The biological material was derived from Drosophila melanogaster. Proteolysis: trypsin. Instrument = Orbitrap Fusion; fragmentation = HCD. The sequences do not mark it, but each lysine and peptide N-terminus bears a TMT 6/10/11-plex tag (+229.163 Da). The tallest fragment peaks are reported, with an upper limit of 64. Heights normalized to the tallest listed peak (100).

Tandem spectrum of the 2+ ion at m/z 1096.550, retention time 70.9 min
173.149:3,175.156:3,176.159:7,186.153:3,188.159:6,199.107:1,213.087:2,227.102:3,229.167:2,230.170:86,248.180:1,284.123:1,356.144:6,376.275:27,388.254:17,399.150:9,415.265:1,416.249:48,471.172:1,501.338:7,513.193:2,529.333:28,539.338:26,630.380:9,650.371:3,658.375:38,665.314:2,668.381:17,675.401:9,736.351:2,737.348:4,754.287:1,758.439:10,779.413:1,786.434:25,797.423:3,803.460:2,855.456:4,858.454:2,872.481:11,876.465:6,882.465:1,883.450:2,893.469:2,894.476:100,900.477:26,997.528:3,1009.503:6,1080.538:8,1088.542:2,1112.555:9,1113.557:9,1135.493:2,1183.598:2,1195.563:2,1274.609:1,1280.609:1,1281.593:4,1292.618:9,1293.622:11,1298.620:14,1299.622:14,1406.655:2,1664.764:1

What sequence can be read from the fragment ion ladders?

Precursor record: m/z 1096.550 | charge 2+ | neutral mass 2191.085 Da.

Take water plus a proton (19.018) as the start and read the y series from the C-terminus:
y1 376.275: +357.257 = K(+229.16)
y2 539.338: +163.063 = Y
y3 668.381: +129.043 = E
y4 797.423: +129.042 = E
y5 894.476: +97.053 = P
y6 1009.503: +115.027 = D
y7 1080.538: +71.035 = A
y8 1195.563: +115.025 = D
y9 1292.618: +97.055 = P
y10 1406.655: +114.037 = N
How far from the last y ion to MH+? 785.44 = an open gap

b series, read from the N-terminus, beginning at a proton (1.007):
b1 416.249: +415.242 = W with the terminal +229.16
b2 529.333: +113.084 = L/I
b3 658.375: +129.042 = E
b4 786.434: +128.059 = Q
b5 900.477: +114.043 = N
b6 997.528: +97.051 = P
b7 1112.555: +115.027 = D
b8 1183.598: +71.043 = A
b9 1298.620: +115.022 = D

So the match is WLEQNPDADPEEYK, and its mass works out to 2191.084 Da. Telling L from I takes more than these masses.

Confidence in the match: secure, 99%
What each peak is:
376.275 y1
539.338 y2
668.381 y3
797.423 y4
894.476 y5
1009.503 y6
1080.538 y7
1195.563 y8
1292.618 y9
1406.655 y10
416.249 b1
529.333 b2
658.375 b3
786.434 b4
900.477 b5
997.528 b6
1112.555 b7
1183.598 b8
1298.620 b9
650.371 y3-H2O
779.413 y4-H2O
876.465 y5-H2O
1274.609 y9-H2O
882.465 b5-H2O
883.450 b5-NH3
1280.609 b9-H2O
1281.593 b9-NH3
388.254 a1
501.338 a2
630.380 a3
758.439 a4
872.481 a5
199.107 int(PE-CO)
213.087 int(PD)
227.102 int(PE)
284.123 int(PDA)
356.144 int(PEE)
399.150 int(PDAD)
471.172 int(DPEE)
230.170 intact tag
1113.557 b7 M+1
1293.622 y9 M+1
1299.622 b9 M+1